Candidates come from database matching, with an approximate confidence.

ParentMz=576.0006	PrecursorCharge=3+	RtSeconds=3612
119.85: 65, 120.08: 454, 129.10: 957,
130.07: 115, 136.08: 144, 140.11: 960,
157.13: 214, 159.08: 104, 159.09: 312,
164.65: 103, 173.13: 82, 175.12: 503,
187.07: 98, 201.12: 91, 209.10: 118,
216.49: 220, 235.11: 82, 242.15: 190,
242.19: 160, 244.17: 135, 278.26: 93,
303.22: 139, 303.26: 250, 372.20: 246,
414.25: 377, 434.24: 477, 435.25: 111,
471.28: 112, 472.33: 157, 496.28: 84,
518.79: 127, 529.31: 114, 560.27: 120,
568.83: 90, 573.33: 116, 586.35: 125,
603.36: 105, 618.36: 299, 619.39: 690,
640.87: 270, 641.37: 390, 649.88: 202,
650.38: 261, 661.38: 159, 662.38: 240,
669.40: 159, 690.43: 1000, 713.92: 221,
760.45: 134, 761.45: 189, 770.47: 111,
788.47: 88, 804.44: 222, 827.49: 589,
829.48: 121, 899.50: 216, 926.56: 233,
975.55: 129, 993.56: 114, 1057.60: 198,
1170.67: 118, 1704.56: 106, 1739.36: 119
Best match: ADLKQLMVHAFIK(+56.03)R
Assignment confidence: 85%
Precursor mass error: +2.3 ppm
Explained intensity: 47%
Bond coverage: 11 of 13
Observed mass: 1724.980 Da
Fragment ions: y5 (690.43), y4 (619.39), y6 (827.49), y1 (175.12), imm(F) (120.08), y10-NH3²⁺ (641.37), y6²⁺ (414.25), y10²⁺ 13C (650.38), y7 (926.56), y11²⁺ (713.92), b8 (899.50), y10²⁺ (649.88), y8 (1057.60), int QL (242.15), int LK (242.19), b6 (669.40), y3 (472.33), b9²⁺ (518.79), int HA (209.10), y9 (1170.67), y8²⁺ (529.31), y12²⁺ (770.47), a2 (159.08), b2 (187.07)

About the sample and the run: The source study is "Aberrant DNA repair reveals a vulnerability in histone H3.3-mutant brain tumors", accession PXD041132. Organism of origin: Homo sapiens. The sample: strain: U2OS; material: cells (histone gel bands from total extract). Protease used: trypsin. Spectra were acquired by HCD fragmentation; the instrument was Q Exactive HF.